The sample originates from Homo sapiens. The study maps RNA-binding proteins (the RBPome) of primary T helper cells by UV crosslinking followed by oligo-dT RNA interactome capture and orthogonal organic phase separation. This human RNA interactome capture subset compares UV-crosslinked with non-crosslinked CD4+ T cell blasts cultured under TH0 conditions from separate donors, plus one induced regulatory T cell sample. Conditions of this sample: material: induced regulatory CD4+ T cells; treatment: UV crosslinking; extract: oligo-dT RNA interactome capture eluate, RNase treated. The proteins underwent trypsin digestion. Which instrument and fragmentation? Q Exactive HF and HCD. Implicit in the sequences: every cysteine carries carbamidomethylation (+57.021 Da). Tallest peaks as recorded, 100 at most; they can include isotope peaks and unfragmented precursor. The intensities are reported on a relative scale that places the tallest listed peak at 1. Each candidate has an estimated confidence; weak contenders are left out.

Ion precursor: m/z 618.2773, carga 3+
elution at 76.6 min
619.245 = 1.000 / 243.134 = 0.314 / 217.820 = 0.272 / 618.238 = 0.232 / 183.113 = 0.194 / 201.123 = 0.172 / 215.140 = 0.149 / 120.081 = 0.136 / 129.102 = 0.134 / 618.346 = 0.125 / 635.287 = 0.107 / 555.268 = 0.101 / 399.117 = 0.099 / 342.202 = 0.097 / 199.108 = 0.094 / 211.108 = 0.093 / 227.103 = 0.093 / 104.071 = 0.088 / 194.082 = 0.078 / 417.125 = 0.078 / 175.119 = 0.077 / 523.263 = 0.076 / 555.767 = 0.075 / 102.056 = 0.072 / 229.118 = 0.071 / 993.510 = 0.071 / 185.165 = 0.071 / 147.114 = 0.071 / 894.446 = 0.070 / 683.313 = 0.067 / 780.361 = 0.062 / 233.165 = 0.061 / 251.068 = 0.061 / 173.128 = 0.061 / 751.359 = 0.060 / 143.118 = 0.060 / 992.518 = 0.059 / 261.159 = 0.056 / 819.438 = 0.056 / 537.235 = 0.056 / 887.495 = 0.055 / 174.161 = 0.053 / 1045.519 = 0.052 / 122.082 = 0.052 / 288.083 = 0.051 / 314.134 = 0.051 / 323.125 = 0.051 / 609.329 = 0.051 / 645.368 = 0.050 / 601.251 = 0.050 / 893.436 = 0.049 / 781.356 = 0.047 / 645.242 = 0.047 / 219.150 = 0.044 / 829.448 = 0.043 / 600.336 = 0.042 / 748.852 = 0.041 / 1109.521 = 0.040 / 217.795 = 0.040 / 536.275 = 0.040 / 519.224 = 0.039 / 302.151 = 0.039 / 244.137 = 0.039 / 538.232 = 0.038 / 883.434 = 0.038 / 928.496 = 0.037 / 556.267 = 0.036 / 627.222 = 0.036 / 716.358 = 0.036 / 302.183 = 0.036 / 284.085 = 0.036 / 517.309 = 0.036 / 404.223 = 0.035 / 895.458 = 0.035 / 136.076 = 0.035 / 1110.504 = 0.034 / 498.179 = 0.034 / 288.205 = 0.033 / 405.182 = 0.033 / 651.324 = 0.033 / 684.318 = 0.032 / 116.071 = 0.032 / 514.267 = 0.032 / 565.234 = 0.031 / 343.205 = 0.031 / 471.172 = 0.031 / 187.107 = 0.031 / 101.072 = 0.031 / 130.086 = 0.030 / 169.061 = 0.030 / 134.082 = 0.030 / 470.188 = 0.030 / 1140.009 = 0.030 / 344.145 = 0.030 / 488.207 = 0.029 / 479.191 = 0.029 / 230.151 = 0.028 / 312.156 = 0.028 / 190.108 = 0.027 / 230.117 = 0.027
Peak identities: 147.114 -> y(1)+ +K, 536.275 -> y(4)+ +LEM[Oxidation], 683.313 -> y(5)+ +M[Oxidation], 883.434 -> y(7)+ +SI, 1109.521 -> y(9)+ +PE, 555.268 -> y(9)++, 229.118 -> b(2)+ +EV, 645.242 -> b(6)+, 129.102 -> y(1)-H2O+, 130.086 -> y(1)-NH3+, 230.151 -> y(2)-CH4SO+, 405.182 -> y(3)-H2O+, 819.438 -> y(7)-CH4SO+, 211.108 -> b(2)-H2O+, 627.222 -> b(6)-H2O+, 102.056 -> a(1)+, 201.123 -> a(2)+, 555.767 -> y(9)++ M+1, 556.267 -> y(9)++ M+2, 684.318 -> y(5)+ M+1
Proposed sequence: EVEGDDVPESIM[Oxidation]LEM[Oxidation]K
Assignment confidence: 0.90
Alternative assignments: n/a
Monoisotopic mass: 1851.8118 Da
Error: -0.9 ppm
Explained intensity: 18%
Bonds covered: 7 of 15
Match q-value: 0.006
Protein match: Heterogeneous nuclear ribonucleoprotein U-like protein 2 (HNRNPUL2, Q1KMD3)
Position in protein: 578-593
Protein's organism: Homo sapiens
Measured neutral mass: 1851.810 Da
Residues whose order the peaks leave open: E1-V2, E3-D6, P8-E9, S10-I11, L13-M15